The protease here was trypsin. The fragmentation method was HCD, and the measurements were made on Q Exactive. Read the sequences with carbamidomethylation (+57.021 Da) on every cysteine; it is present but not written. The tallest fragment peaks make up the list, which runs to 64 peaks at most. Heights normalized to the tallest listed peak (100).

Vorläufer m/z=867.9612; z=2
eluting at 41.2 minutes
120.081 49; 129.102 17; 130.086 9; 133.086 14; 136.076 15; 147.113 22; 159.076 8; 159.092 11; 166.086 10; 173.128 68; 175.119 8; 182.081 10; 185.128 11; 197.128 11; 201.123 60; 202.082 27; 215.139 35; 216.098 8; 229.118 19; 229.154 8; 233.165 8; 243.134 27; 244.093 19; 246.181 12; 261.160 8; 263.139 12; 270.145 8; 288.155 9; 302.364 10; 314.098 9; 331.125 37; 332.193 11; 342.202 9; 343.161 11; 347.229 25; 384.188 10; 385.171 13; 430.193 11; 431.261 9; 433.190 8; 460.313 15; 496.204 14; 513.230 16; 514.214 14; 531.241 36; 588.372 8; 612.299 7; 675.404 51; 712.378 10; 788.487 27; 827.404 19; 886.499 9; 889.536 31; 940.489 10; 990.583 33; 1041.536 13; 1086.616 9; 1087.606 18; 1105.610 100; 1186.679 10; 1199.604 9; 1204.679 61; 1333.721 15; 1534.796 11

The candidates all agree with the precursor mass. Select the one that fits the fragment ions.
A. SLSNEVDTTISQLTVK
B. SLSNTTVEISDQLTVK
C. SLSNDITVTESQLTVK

Choice A (SLSNEVDTTISQLTVK). Ion types: b and y; matched: 16 for A, 9 for B and 11 for C.

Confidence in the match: 0.99
Ions assigned:
  147.113 y(1)
  246.181 y(2)
  347.229 y(3)
  460.313 y(4)
  588.372 y(5)
  675.404 y(6)
  788.487 y(7)
  889.536 y(8)
  990.583 y(9)
  1105.610 y(10)
  1204.679 y(11)
  1333.721 y(12)
  1534.796 y(14)
  201.123 b(2)
  288.155 b(3)
  531.241 b(5)
  129.102 y(1)-18
  130.086 y(1)-17
  229.154 y(2)-17
  1087.606 y(10)-18
  1186.679 y(11)-18
  270.145 b(3)-18
  384.188 b(4)-18
  385.171 b(4)-17
  513.230 b(5)-18
  514.214 b(5)-17
  612.299 b(6)-18
  173.128 a(2)
  197.128 internal-TI-18
  202.082 internal-SN
  215.139 internal-TI
  216.098 internal-SQ
  229.118 internal-EV
  244.093 internal-NE
  331.125 internal-SNE
  343.161 internal-NEV
  430.193 internal-SNEV